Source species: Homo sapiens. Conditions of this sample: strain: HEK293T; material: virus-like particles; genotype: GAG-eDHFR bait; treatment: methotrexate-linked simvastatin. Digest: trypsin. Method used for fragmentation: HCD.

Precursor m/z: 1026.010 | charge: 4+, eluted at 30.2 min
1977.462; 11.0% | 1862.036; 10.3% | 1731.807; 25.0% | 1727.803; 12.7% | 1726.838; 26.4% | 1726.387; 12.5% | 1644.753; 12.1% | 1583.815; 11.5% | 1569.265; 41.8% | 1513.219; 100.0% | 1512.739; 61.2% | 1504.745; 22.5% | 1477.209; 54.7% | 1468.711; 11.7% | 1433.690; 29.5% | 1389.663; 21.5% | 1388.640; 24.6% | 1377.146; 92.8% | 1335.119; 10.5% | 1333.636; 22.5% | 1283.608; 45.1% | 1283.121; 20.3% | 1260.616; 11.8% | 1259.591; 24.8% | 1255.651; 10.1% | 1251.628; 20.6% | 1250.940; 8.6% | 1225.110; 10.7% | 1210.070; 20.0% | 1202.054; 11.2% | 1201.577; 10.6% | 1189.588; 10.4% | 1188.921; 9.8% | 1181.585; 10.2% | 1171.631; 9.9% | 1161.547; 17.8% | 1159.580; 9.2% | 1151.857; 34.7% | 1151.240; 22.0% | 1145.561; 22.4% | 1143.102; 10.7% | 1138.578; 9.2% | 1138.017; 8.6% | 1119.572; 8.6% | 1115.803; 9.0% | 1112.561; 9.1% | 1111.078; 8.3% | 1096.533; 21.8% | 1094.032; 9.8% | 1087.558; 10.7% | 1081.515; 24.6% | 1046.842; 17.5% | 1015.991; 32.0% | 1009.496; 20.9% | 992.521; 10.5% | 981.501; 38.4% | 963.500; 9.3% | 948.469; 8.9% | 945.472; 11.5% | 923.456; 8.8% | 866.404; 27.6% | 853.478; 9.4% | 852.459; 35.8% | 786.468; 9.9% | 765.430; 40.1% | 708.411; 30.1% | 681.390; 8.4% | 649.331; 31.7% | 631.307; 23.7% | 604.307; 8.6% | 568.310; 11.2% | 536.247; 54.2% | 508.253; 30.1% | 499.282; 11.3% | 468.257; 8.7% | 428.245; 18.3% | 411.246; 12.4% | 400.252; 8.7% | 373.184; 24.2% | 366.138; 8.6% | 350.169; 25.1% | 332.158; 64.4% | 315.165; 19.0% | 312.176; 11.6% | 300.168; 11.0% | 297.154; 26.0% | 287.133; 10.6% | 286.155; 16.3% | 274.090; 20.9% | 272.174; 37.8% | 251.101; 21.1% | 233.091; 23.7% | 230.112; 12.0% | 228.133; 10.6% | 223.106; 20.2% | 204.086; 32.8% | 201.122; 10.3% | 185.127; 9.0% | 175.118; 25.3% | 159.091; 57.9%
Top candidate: YSVWIGGSILASLSTFQQMWISKQEYDESGPSIVHR at M+1, 90%
Modifications: none | Elemental formula: C186H279N47O56S | Theoretical neutral mass: 4099.0150 Da | Intensity explained: 59% | Residues the ladder does not order: Y1-S2, G6-I9, F16-Q17, W20-I21, S22-Q24, P31-I33
Peak labels:
ion	m/z
imm W	159.091
y1	175.118
internal-LA	185.127
internal-SI	201.122
a2	223.106
internal-IGG	228.133
b2-H2O	233.091
b2	251.101
internal-WI-CO	272.174
internal-VW	286.155
internal-WI	300.168
y2	312.176
internal-IGGS	315.165
b3-H2O	332.158
b3	350.169
internal-SVW	373.184
y3	411.246
a4	508.253
b4	536.247
b5	649.331
y6	708.411
y7	765.430
y8	852.459
y15++	866.404
b9-H2O	945.472
b9	963.500
y9	981.501
y17++	1015.991
y18++	1081.515
y10	1096.533
y19++	1145.561
y31+++	1151.240
y32+++	1188.921
y33+++	1250.940
y11	1259.591
y21++	1283.121
y22++	1333.636
y23++	1377.146
y12	1388.640
y24++	1433.690
y25-NH3++	1468.711
y25++	1477.209
y26++	1512.739
y27++	1569.265
y15	1731.807